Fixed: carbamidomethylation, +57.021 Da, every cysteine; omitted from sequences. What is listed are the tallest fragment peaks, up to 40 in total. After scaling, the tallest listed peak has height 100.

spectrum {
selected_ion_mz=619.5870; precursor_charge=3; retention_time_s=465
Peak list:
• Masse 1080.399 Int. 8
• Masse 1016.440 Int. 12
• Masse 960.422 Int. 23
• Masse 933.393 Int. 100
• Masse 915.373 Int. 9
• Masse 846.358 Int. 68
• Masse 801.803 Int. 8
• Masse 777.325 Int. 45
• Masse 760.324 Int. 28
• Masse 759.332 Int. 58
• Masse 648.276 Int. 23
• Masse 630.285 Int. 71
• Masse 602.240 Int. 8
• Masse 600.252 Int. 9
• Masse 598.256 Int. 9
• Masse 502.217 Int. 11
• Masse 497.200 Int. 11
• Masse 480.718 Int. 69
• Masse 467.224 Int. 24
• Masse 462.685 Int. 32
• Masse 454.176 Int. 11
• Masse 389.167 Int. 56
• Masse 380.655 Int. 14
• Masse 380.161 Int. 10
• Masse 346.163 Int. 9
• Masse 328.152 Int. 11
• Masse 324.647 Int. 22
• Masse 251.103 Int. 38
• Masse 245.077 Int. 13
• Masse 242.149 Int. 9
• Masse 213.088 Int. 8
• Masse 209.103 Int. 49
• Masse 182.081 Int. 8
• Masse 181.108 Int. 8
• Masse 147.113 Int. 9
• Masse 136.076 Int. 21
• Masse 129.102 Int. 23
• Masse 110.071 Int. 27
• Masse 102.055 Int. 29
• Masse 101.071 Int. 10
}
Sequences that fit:
- AHHSSQEM[Oxidation]SSEYREY (99%)
Modifications: oxidation on M8 | Elemental formula: C76H109N23O30S | Matched intensity: 75%
Fragment annotation:
immonium Q	101.071
immonium E	102.055
immonium H	110.071
immonium Y	136.076
a2	181.108
y1	182.081
b2	209.103
b6++	324.647
b3-H2O	328.152
b3	346.163
b7-H2O++	380.161
b7-NH3++	380.655
b7++	389.167
b8-NH3++	454.176
b8++	462.685
y3	467.224
b9-H2O++	497.200
b5-H2O	502.217
prec-CH4SO+++	598.256
y4	630.285
b6	648.276
y5	759.332
b7	777.325
y6	846.358
y7-H2O	915.373
y7	933.393
b10-H2O	1080.399

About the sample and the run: Organism(s): Homo sapiens. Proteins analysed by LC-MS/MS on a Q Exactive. Method used for fragmentation: HCD.